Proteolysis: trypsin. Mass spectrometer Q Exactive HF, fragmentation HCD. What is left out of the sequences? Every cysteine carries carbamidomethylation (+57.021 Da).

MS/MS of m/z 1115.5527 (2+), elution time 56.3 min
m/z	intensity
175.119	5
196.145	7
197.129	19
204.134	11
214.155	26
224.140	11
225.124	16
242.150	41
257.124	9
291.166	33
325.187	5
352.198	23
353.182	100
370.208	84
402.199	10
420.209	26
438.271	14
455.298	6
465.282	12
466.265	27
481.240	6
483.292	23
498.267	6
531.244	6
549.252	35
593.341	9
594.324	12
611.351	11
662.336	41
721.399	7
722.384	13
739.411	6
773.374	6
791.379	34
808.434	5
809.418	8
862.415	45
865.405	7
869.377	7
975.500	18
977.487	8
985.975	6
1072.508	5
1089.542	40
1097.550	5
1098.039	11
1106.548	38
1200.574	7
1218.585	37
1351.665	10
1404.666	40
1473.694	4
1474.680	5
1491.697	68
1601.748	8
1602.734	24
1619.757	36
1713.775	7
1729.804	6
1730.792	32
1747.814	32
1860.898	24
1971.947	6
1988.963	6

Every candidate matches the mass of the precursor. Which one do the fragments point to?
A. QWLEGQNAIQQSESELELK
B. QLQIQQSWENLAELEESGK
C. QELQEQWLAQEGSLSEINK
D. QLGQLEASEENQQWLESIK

Option B, QLQIQQSWENLAELEESGK.

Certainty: firm
Marked peaks: 204.134: y2 | 214.155: a2 | 224.140: b2-H2O | 225.124: b2-NH3 | 242.150: b2 | 257.124: int(QQ) | 291.166: y3 | 352.198: b3-H2O | 353.182: b3-NH3 | 370.208: b3 | 402.199: y4-H2O | 420.209: y4 | 455.298: a4 | 465.282: b4-H2O | 466.265: b4-NH3 | 483.292: b4 | 498.267: int(QIQQ) | 531.244: y5-H2O | 549.252: y5 | 593.341: b5-H2O | 594.324: b5-NH3 | 611.351: b5 | 662.336: y6 | 721.399: b6-H2O | 722.384: b6-NH3 | 739.411: b6 | 773.374: y7-H2O | 791.379: y7 | 808.434: b7-H2O | 809.418: b7-NH3 | 862.415: y8 | 865.405: y15-H2O^2 | 975.500: y9 | 985.975: y17-H2O^2 | 1072.508: y10-NH3 | 1089.542: y10 | 1106.548: parent-H2O^2 | 1200.574: y11-H2O | 1218.585: y11 | 1351.665: b11-NH3 | 1404.666: y12 | 1473.694: y13-H2O | 1474.680: y13-NH3 | 1491.697: y13 | 1601.748: y14-H2O | 1602.734: y14-NH3 | 1619.757: y14 | 1729.804: y15-H2O | 1730.792: y15-NH3 | 1747.814: y15 | 1860.898: y16 | 1971.947: y17-NH3 | 1988.963: y17